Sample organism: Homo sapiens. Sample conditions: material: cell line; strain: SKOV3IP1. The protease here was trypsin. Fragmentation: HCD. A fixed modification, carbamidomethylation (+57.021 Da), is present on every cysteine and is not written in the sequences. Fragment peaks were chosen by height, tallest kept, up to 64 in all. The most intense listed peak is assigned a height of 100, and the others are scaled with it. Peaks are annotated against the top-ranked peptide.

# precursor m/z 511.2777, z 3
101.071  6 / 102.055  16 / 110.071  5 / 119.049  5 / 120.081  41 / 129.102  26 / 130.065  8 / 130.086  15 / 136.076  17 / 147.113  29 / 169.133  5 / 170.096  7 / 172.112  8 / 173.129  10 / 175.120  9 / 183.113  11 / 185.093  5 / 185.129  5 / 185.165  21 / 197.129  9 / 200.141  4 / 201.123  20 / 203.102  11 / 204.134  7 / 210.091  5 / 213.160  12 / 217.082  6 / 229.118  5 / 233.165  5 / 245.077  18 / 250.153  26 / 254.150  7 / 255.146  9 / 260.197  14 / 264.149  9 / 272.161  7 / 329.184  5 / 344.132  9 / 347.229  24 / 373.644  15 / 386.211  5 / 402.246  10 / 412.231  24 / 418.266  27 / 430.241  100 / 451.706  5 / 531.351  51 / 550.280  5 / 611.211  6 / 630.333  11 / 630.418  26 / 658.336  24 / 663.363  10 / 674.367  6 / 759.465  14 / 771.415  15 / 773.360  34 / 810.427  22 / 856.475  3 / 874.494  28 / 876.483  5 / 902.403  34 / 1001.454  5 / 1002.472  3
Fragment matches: 147.113 [y1 +K], 260.197 [y2 +L], 347.229 [y3 +S], 418.266 [y4 +A], 531.351 [y5 +L], 630.418 [y6 +V], 759.465 [y7 +E], 874.494 [y8 +D], 430.241 [b4], 264.149 [b5^2+ +P], 658.336 [b6 +M], 773.360 [b7 +D], 902.403 [b8 +E], 451.706 [b8^2+], 129.102 [y1-H2O], 130.086 [y1-NH3], 201.123 [y4-NH3^2+], 856.475 [y8-H2O], 120.081 [b2-NH3^2+], 412.231 [b4-H2O], 255.146 [b5-H2O^2+], 402.246 [a4], 185.093 [internal SP], 185.129 [internal LA], 185.165 [internal VL-CO], 213.160 [internal VL], 217.082 [internal DE-CO], 229.118 [internal EV], 245.077 [internal DE], 254.150 [internal LAS-H2O], 272.161 [internal LAS], 102.055 [imm. E]
Proposed sequence: RVSSPMDEVLASLK [0.99]
Modifications: none
Formula: C65H114N18O22S
Bonds covered: 10 of 13
Neutral mass: 1530.811 Da
Order not fixed by the main ion series: R1-S4